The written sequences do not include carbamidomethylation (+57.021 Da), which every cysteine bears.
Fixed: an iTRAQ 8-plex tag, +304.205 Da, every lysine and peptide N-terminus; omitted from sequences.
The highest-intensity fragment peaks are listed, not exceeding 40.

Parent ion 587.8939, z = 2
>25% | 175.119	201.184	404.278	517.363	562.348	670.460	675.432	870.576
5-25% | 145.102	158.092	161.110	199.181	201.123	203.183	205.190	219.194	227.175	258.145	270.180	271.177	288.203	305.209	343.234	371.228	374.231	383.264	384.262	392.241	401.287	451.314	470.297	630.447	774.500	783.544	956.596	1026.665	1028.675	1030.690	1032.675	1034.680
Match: SLGLVLIR
Probability correct: 99%
Chemical formula: C47[13C]7H99N14[15N]O13; Cleavages seen: 7 of 7; Neutral mass: 1173.773 Da; Order not shown by the fragments: none
Peak annotations: y1-NH3 at 158.092; y1 at 175.119; internal GLV at 270.180; y2-NH3 at 271.177; y2 at 288.203; internal LGLV at 383.264; y3-NH3 at 384.262; b1 at 392.241; y3 at 401.287; b3 at 562.348; y6 at 670.460; b4 at 675.432; b5 at 774.500; y7 at 783.544

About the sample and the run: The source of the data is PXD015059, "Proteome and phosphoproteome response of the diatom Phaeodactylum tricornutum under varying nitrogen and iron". Derived from Phaeodactylum tricornutum. Experimental condition: material: cells. Enzyme used for proteolysis: trypsin. Instrument = LTQ Orbitrap Velos.